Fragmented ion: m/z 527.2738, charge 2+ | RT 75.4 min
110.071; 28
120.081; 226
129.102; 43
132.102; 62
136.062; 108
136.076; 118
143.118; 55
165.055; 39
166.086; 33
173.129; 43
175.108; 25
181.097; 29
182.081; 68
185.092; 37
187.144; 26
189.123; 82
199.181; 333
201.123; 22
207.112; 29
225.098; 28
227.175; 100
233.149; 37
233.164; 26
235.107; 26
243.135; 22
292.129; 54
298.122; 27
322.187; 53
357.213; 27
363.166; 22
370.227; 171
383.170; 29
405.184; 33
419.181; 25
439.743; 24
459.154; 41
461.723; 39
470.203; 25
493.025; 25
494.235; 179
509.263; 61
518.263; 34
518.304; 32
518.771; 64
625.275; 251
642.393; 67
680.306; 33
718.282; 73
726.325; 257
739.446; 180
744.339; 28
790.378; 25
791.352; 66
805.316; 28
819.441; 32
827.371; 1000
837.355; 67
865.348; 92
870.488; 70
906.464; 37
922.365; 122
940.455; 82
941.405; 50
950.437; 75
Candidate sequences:
#1 LLTTMGDRF (confident)
Modifications: none | Elemental formula: C46H76N12O14S | Monoisotopic mass: 1052.5325 Da | Explained intensity: 50% | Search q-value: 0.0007 | Neutral mass: 1052.533 Da | Order not shown by the fragments: G6-D7
Matched peaks:
m/z 120.08: imm. F
m/z 166.09: y1
m/z 199.18: a2
m/z 227.18: b2
m/z 322.19: y2
m/z 405.18: y7-H2O 2+
m/z 461.72: y8-H2O 2+
m/z 494.24: y4
m/z 518.26: p-H2O 2+
m/z 625.28: y5
m/z 726.33: y6
m/z 827.37: y7
m/z 940.46: y8

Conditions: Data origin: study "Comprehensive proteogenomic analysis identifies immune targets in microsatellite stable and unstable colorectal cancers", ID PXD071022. Sample from Homo sapiens. Recorded for this sample: material: primary tumor tissue (colon); clinical group: gastrointestinal stromal tumor; extract: HLA class I peptides (W6/32 immunoprecipitation). Enzyme: none (no digestion step). Note that the instrument was Orbitrap Ascend.